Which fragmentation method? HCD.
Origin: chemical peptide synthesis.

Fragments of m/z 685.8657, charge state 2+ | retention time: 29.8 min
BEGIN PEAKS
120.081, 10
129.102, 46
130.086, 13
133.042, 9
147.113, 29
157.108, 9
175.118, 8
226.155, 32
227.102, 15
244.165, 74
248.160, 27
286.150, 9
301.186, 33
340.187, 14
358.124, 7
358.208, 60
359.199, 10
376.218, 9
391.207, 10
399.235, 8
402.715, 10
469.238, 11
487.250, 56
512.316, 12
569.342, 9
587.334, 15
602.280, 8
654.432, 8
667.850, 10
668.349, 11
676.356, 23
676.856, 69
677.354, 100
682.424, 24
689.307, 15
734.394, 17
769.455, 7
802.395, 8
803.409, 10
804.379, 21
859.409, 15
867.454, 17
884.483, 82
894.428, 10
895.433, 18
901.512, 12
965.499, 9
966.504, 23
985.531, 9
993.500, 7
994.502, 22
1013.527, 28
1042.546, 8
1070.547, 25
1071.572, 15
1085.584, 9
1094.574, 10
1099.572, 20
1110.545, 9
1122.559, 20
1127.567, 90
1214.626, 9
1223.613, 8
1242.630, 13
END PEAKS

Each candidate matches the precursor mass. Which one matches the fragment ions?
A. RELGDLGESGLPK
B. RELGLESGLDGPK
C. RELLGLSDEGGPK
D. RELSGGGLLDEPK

Final answer: C, RELLGLSDEGGPK.

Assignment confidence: high, 99%
Fragment ions: 129.102 -> y1-H2O+, 130.086 -> y1-NH3+, 147.113 -> y1+, 226.155 -> y2-H2O+, 244.165 -> y2+, 286.150 -> b2+, 301.186 -> y3+, 358.208 -> y4+, 399.235 -> b3+, 469.238 -> y5-H2O+, 487.250 -> y5+, 512.316 -> b4+, 569.342 -> b5+, 602.280 -> y6+, 654.432 -> a6+, 676.856 -> p-H2O++, 677.354 -> p-NH3++, 682.424 -> b6+, 689.307 -> y7+, 769.455 -> b7+, 802.395 -> y8+, 859.409 -> y9+, 867.454 -> b8-NH3+, 884.483 -> b8+, 985.531 -> a9+, 1013.527 -> b9+, 1042.546 -> a10+, 1070.547 -> b10+, 1085.584 -> y11+, 1099.572 -> a11+, 1110.545 -> b11-NH3+, 1127.567 -> b11+, 1214.626 -> y12+